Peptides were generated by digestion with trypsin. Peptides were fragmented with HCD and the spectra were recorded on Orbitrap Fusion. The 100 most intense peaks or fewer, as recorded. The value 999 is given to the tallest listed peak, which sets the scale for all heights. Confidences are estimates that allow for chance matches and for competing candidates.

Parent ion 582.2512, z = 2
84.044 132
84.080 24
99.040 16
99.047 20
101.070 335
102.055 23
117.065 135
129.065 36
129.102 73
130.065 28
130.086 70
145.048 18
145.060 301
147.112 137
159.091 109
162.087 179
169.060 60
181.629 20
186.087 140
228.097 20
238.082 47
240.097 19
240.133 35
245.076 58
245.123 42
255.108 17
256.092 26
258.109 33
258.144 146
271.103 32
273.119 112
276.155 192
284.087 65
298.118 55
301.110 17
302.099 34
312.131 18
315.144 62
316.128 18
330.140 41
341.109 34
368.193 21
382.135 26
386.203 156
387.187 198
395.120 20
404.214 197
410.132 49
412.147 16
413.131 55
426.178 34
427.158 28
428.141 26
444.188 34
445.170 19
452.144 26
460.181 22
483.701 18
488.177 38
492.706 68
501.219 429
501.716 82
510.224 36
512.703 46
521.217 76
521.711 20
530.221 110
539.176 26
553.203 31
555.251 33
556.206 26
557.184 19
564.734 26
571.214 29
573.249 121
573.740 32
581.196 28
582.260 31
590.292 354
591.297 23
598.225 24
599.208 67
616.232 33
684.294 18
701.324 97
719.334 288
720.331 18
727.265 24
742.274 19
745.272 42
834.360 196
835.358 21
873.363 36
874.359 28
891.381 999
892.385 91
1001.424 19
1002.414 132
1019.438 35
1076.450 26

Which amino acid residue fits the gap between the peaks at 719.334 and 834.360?
The match is aspartate (D): gap 115.026, residue mass 115.027.

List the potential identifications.
SGQGDEWQEK
Posterior probability: 99%
Competing matches: none

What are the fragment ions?
147.112 y1
276.155 y2
404.214 y3
590.292 y4
719.334 y5
834.360 y6
891.381 y7
1019.438 y8
510.224 y8++
145.060 b2
273.119 b3
330.140 b4
445.170 b5
129.102 y1-H2O
130.086 y1-NH3
258.144 y2-H2O
386.203 y3-H2O
387.187 y3-NH3
701.324 y5-H2O
1001.424 y8-H2O
1002.414 y8-NH3
501.219 y8-H2O++
530.221 y9-NH3++
255.108 b3-H2O
256.092 b3-NH3
312.131 b4-H2O
427.158 b5-H2O
428.141 b5-NH3
557.184 b6-NH3
742.274 b7-H2O
117.065 a2
245.123 a3
573.249 precursor-H2O++
573.740 precursor-NH3++
186.087 int. GQ
240.097 int. QE-H2O
245.076 int. DE
258.109 int. QE
284.087 int. GDE-H2O
298.118 int. EW-H2O
302.099 int. GDE
315.144 int. WQ
316.128 int. EW
426.178 int. EWQ-H2O
444.188 int. EWQ
488.177 int. GDEW
84.044 E-H2O immonium
84.080 K-NH3 immonium
101.070 Q immonium
102.055 E immonium
159.091 W immonium
501.716 y8-H2O++ iso1
591.297 y4 iso1
835.358 y6 iso1
892.385 y7 iso1

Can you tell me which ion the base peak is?
The identity of the m/z 891.381 peak is y7: the last 7 residues (GDEWQEK), charge 1+.

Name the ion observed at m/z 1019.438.
m/z 1019.438 represents y8, namely the last 8 residues (QGDEWQEK), charge 1+.